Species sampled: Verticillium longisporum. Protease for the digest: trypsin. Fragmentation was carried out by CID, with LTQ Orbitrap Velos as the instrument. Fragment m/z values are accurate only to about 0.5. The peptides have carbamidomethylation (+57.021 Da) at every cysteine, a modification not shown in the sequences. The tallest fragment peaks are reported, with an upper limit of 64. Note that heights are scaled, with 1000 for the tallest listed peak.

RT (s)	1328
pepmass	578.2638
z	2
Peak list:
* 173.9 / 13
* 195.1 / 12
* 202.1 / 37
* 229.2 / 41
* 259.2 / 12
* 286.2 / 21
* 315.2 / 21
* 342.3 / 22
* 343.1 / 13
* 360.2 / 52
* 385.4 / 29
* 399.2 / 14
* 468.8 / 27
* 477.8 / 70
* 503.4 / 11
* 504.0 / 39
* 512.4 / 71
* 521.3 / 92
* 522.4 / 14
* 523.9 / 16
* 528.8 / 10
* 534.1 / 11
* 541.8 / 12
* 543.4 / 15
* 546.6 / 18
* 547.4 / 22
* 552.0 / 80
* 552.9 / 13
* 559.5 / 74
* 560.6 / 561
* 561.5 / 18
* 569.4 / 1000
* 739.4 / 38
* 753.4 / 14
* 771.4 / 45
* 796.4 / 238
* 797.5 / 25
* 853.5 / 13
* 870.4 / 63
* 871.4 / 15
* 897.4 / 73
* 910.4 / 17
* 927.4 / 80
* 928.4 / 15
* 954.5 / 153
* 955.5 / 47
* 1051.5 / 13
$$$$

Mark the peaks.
{"229.2": "y2", "286.2": "y3", "385.4": "y4", "739.4": "y7", "796.4": "y8", "897.4": "y9", "954.5": "y10", "477.8": "y10 2+", "521.3": "y11 2+", "202.1": "b2", "360.2": "b4", "771.4": "b8", "870.4": "b9", "927.4": "b10", "468.8": "y10-H2O 2+", "512.4": "y11-H2O 2+", "342.3": "b4-H2O", "753.4": "b8-H2O", "569.4": "parent-H2O 2+", "797.5": "y8 iso1", "871.4": "b9 iso1", "928.4": "b10 iso1", "955.5": "y10 iso1"}

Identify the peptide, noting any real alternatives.
NSGTGCGHVGPI
Certainty: almost certain

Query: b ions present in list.
b2, b4, b8, b9 and b10.

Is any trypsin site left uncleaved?
The peptide contains none.

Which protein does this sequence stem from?
Uncharacterized protein (HYQ45_014181, A0A8I3AIR0), residues 183 to 194; the same sequence is also encoded elsewhere (other genes: 2).